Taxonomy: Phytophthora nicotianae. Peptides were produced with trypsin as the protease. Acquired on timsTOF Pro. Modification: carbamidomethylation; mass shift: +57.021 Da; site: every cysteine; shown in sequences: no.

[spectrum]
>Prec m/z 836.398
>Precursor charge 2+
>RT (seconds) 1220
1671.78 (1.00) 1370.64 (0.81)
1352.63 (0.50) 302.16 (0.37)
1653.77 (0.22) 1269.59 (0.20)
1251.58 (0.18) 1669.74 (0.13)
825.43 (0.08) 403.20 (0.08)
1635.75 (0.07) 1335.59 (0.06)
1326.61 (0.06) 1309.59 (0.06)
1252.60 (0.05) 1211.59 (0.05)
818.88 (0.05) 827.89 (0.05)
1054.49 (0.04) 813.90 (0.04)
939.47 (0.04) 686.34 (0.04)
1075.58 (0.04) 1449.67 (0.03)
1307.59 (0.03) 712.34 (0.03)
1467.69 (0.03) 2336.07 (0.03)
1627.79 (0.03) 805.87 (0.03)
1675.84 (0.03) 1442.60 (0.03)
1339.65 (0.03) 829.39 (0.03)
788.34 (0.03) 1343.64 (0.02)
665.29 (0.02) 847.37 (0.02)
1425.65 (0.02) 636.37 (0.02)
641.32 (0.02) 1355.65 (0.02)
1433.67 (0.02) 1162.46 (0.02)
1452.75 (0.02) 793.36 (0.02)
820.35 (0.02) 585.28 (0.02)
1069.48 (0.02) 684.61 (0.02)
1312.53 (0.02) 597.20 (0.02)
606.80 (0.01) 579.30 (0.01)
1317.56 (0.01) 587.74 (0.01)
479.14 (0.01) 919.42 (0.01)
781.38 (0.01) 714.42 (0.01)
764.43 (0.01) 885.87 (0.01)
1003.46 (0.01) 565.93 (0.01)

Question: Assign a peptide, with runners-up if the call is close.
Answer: RPTNNEINDNTTPW, 99%

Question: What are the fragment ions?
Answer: 403.20 = y3, 712.34 = b6, 825.43 = b7, 939.47 = b8, 1054.49 = b9, 1251.58 = b11-H2O, 1269.59 = b11, 1352.63 = b12-H2O, 1370.64 = b12, 1449.67 = b13-H2O, 1467.69 = b13, 1671.78 = parent